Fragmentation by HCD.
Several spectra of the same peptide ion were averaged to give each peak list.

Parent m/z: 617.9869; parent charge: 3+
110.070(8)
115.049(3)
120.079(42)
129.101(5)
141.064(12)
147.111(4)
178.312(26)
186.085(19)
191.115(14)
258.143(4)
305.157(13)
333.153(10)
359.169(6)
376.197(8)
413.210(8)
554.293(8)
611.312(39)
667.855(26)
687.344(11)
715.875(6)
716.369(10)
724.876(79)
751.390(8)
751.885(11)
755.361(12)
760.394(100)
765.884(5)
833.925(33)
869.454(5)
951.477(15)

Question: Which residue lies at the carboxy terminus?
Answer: Lysine [K].

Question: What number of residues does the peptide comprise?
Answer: Peptide length = 18 residues.

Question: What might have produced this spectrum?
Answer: GGAFANINRPVSGPTHEK, high

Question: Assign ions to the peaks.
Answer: 147.111 (y1) | 413.210 (y3) | 611.312 (y5) | 755.361 (y7) | 951.477 (y9) | 554.293 (y10++) | 667.855 (y12++) | 724.876 (y13++) | 760.394 (y14++) | 833.925 (y15++) | 869.454 (y16++) | 115.049 (b2) | 186.085 (b3) | 333.153 (b4) | 129.101 (y1-H2O) | 258.143 (y2-H2O) | 715.875 (y13-H2O++) | 716.369 (y13-NH3++) | 751.390 (y14-H2O++) | 751.885 (y14-NH3++) | 305.157 (a4) | 110.070 (H immonium) | 120.079 (F immonium)

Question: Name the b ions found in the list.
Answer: b2, b3 and b4.